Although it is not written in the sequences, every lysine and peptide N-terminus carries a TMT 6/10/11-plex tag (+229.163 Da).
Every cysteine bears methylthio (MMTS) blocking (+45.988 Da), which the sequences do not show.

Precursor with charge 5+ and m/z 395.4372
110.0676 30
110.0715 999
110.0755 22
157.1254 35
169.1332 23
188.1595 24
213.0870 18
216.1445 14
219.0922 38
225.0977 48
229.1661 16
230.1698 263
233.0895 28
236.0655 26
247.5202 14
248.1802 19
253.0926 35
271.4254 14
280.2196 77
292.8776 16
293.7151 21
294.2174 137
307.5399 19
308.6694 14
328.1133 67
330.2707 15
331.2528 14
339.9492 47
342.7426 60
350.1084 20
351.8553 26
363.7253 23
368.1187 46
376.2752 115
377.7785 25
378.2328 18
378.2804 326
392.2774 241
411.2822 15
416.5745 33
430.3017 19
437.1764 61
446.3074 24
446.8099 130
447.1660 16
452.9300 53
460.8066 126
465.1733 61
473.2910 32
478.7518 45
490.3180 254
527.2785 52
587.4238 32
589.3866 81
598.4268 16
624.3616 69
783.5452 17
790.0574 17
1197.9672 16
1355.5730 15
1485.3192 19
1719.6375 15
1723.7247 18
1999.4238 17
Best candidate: KPVHPN(+0.98)DHVNK, probability 95%
Monoisotopic mass: 1972.1463 Da; Precursor error: +1.7 ppm; Bond coverage: 10 of 10; Order taken from the database: none
Annotation: H immonium (110.0715), tag ion (230.1698), y2 (490.3180), b3++ (392.2774), b1++ (294.2174), b4++ (460.8066), y1 (376.2752), y3 (589.3866), b7++ (624.3616), internal PN(+0.98)D (328.1133), internal HPN(+0.98)D (465.1733), b2++ (342.7426), y7++ (527.2785), internal DH-CO (225.0977), internal N(+0.98)DH (368.1187), y6++ (478.7518), internal DH (253.0926), b7+++ (416.5745), b1 (587.4238), y2-NH3 (473.2910), y7+++ (351.8553), y4++ (363.7253), b4+++ (307.5399), internal PN(+0.98) (213.0870), b6+++ (378.2328), b3 (783.5452)

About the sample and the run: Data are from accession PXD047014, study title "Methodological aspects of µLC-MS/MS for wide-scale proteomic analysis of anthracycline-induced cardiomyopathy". The sample was taken from Oryctolagus cuniculus. Recorded for this sample: strain: New Zealand White; material: left ventricular myocardium; tmt channels: daunorubicin-treated and saline control, 3 animals each. The sample was digested using trypsin. The instrument in this experiment was Q Exactive; ions were fragmented by HCD.